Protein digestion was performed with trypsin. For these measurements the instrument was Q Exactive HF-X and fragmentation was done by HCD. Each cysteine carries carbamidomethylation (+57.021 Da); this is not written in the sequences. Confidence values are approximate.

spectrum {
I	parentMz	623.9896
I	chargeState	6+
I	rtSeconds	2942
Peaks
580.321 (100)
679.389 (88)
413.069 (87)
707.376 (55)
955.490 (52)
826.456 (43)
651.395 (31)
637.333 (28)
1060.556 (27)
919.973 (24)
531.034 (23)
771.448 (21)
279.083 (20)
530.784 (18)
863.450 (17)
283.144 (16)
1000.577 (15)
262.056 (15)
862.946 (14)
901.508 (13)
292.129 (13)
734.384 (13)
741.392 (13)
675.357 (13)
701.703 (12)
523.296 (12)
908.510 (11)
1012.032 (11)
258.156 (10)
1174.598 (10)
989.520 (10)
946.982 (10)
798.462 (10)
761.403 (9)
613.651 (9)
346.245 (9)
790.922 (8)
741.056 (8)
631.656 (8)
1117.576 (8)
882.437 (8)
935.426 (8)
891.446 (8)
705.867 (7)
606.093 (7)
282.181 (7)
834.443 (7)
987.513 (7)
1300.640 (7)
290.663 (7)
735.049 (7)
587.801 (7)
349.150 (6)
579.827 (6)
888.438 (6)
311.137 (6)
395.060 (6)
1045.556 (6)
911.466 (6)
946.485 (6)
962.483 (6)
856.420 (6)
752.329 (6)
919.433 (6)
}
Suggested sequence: RTPPAGVFYQGWSATPIANGSLGHDIHHPRGDAKK (very high, 99%)
Chemical formula: C167H252N52O47
Matched intensity: 67%
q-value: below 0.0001
Peak annotations: 346.245 y(3), 771.448 y(7), 908.510 y(8), 1045.556 y(9), 579.827 y(10)(2+), 705.867 y(12)(2+), 734.384 y(13)(2+), 790.922 y(14)(2+), 834.443 y(15)(2+), 862.946 y(16)(2+), 919.973 y(17)(2+), 613.651 y(17)(3+), 955.490 y(18)(2+), 1012.032 y(19)(2+), 1060.556 y(20)(2+), 707.376 y(20)(3+), 741.056 y(21)(3+), 258.156 b(2), 523.296 b(5), 580.321 b(6), 290.663 b(6)(2+), 679.389 b(7), 826.456 b(8), 989.520 b(9), 1117.576 b(10), 1174.598 b(11), 587.801 b(11)(2+), 911.466 y(17)-NH3(2+), 946.485 y(18)-H2O(2+), 946.982 y(18)-NH3(2+), 651.395 a(7), 798.462 a(8), 282.181 PIA internal, 283.144 FY-CO internal, 292.129 YQ internal, 311.137 FY internal, 349.150 YQG internal, 741.392 y(21)(3+) M+1, 863.450 y(16)(2+) M+1